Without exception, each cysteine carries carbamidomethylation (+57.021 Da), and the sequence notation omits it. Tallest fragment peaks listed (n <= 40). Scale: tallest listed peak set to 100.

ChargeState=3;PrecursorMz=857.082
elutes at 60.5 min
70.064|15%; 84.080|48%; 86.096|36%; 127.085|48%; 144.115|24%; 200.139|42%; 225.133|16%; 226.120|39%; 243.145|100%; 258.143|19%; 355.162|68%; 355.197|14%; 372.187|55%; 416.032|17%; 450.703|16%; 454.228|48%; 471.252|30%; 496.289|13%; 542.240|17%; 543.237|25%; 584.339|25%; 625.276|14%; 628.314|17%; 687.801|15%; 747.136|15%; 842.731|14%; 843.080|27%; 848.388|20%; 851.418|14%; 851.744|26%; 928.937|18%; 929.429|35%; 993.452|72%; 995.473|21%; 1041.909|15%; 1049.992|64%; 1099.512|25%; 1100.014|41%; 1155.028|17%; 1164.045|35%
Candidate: AK[Carbamyl]EVLEDNAIEVTEDDHETLQK, uncertain, 40%
Fragment ions: 928.937 y16++, 993.452 y17++, 1049.992 y18++, 1099.512 y19++, 1164.045 y20++, 243.145 b2, 372.187 b3, 471.252 b4, 584.339 b5, 628.314 b11++, 258.143 y2-NH3, 1155.028 y20-H2O++, 225.133 b2-H2O, 226.120 b2-NH3, 355.162 b3-NH3, 454.228 b4-NH3, 995.473 b9-H2O, 84.080 K-NH3 immonium, 86.096 L/I immonium, 1100.014 y19++ iso1

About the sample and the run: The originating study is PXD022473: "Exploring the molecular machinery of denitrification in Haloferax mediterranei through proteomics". The sample analysed here came from Haloferax mediterranei ATCC 33500. Experimental condition: strain: R-4 (ATCC 33500); material: membrane fraction (detergent micelles); genotype: wild type; treatment: anaerobic with 50 mM nitrate (denitrifying); time: 6 days anaerobic incubation; medium: 20% salt water with 0.5% yeast extract; extract: Triton X-100 solubilised membrane proteins; method: reversed-phase peptide LC, positive ESI QTOF, Auto MS/MS. The digesting enzyme was trypsin. Fragmentation technique: CID.